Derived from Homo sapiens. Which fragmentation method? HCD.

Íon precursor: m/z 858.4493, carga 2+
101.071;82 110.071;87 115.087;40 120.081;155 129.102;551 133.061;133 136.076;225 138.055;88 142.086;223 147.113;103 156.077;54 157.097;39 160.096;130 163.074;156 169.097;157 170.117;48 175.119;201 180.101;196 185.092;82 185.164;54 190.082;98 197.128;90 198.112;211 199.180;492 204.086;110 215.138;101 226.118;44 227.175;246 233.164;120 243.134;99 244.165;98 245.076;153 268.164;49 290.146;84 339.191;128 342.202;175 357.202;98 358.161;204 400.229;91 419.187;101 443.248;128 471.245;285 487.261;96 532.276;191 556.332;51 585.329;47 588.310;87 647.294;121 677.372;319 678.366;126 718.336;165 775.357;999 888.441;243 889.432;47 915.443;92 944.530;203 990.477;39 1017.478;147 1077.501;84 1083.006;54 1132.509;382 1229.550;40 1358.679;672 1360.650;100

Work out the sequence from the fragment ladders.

Precursor m/z 858.4493 at 2+ works out to 1714.884 Da neutral mass.

The y ladder begins at 19.018 (water plus a proton) and is read from the C-terminus:
y1 175.119: +156.101 = R
y2 290.146: +115.027 = D
y3 419.187: +129.041 = E
y4 532.276: +113.089 = L/I
y5 647.294: +115.018 = D
y6 718.336: +71.042 = A
y7 775.357: +57.021 = G
y8 888.441: +113.084 = L/I
y9 1017.478: +129.037 = E
y10 1132.509: +115.031 = D
y12 1358.679: +226.170 = perhaps L/I + L/I
Between the last y ion and the whole peptide (MH+): 357.21 = an unresolved gap

What the steps support is <gap 357.21><gap 226.170>DELGADLEDR; they leave the rest open. Any L could be I.

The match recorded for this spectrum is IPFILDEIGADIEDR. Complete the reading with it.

Gap 357.21 -> IPF (357.205)
Gap 226.170 -> IL (226.168)
Its calculated mass is 1714.878 Da, and the precursor gives 1714.884.

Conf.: 0.99
Peak assignments:
| m/z | ion |
|---|---|
| 120.081 | immonium F |
| 175.119 | y1 |
| 290.146 | y2 |
| 342.202 | internal-ILD |
| 358.161 | internal-LDE |
| 419.187 | y3 |
| 471.245 | internal-ILDE |
| 532.276 | y4 |
| 647.294 | y5 |
| 718.336 | y6 |
| 775.357 | y7 |
| 888.441 | y8 |
| 1017.478 | y9 |
| 1132.509 | y10 |
| 1358.679 | y12 |